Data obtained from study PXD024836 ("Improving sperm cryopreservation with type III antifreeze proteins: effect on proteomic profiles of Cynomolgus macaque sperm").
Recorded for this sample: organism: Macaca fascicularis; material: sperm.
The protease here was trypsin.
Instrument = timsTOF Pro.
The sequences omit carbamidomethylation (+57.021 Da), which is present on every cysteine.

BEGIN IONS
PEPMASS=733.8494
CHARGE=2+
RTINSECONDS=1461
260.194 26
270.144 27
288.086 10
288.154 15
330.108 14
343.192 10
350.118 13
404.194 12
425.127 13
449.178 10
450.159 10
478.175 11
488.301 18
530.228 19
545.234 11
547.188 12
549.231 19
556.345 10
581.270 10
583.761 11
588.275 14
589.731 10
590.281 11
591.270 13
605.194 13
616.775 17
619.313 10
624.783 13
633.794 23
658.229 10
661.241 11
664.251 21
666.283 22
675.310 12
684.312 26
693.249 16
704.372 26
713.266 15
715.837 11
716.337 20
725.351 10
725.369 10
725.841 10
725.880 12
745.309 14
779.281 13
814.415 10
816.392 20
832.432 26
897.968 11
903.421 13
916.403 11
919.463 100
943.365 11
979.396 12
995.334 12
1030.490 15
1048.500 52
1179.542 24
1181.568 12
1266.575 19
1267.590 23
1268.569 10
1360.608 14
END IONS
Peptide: VTSMESQTDDIIK (confident, 99%)
PTMs: none
Mass error: -8.7 ppm
Intensity explained: 47%
Cleavages seen: 9 of 12
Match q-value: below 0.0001
Precursor neutral mass: 1465.684 Da
Fragment ions: 260.194 [y2], 488.301 [y4], 704.372 [y6], 832.432 [y7], 919.463 [y8], 1048.500 [y9], 1179.542 [y10], 590.281 [y10++], 1266.575 [y11], 633.794 [y11++], 684.312 [y12++], 288.154 [b3], 979.396 [b9], 814.415 [y7-H2O], 1030.490 [y9-H2O], 581.270 [y10-H2O++], 624.783 [y11-H2O++], 675.310 [y12-H2O++], 270.144 [b3-H2O], 530.228 [b5-H2O], 745.309 [b7-H2O]